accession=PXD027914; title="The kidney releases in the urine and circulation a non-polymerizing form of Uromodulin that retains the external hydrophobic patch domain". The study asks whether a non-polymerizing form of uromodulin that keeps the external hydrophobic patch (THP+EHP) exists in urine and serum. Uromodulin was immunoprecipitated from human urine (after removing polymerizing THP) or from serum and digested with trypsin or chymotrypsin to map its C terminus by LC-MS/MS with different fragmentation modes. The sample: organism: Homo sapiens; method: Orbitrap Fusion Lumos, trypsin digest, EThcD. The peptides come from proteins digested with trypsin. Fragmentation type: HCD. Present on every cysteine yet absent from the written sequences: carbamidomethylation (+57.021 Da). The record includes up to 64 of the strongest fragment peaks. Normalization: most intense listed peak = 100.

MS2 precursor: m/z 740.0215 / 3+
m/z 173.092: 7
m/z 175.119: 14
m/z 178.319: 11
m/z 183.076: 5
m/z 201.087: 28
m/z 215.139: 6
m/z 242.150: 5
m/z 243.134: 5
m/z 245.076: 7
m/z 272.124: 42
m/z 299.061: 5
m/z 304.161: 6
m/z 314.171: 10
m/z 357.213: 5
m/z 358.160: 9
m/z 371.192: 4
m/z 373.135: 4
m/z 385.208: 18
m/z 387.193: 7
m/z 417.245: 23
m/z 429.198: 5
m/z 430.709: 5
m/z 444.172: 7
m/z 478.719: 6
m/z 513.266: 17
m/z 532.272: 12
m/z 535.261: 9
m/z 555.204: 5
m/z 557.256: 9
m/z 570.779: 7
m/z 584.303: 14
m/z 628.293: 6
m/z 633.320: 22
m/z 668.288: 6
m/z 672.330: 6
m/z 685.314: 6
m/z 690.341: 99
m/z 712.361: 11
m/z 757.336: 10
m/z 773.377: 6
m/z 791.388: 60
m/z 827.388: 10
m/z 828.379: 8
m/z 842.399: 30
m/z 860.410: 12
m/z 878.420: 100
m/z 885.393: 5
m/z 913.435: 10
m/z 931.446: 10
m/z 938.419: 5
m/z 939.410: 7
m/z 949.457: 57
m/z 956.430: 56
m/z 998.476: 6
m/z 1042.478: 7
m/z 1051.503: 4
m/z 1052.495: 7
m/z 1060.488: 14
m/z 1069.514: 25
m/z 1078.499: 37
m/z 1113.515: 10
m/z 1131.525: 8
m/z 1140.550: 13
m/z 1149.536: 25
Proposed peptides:
- AAELQAQDELAEASTGTDLER (prob. 99%)
Modifications: none; Molecular formula: C90H148N26O39; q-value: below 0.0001; Precursor neutral mass: 2217.043 Da; Residues the ladder does not order: A1-E3
Ions assigned: 175.12 -> y1; 304.16 -> y2; 417.25 -> y3; 532.27 -> y4; 633.32 -> y5; 690.34 -> y6; 791.39 -> y7; 878.42 -> y8; 949.46 -> y9; 1078.50 -> y10; 1149.54 -> y11; 272.12 -> b3; 385.21 -> b4; 513.27 -> b5; 584.30 -> b6; 712.36 -> b7; 827.39 -> b8; 956.43 -> b9; 1069.51 -> b10; 1140.55 -> b11; 672.33 -> y6-H2O; 773.38 -> y7-H2O; 387.19 -> y7-H2O^2; 860.41 -> y8-H2O; 430.71 -> y8-H2O^2; 931.45 -> y9-H2O; 1060.49 -> y10-H2O; 1131.53 -> y11-H2O; 938.42 -> b9-H2O; 939.41 -> b9-NH3; 1051.50 -> b10-H2O; 1052.50 -> b10-NH3; 357.21 -> a4; 173.09 -> internal AE-CO; 183.08 -> internal AE-H2O; 201.09 -> internal AE; 215.14 -> internal EL-CO; 242.15 -> internal LQ; 243.13 -> internal EL; 245.08 -> internal DE; 314.17 -> internal AEL; 358.16 -> internal DEL; 371.19 -> internal ELQ; 373.14 -> internal QDE; 429.20 -> internal DELA; 444.17 -> internal AQDE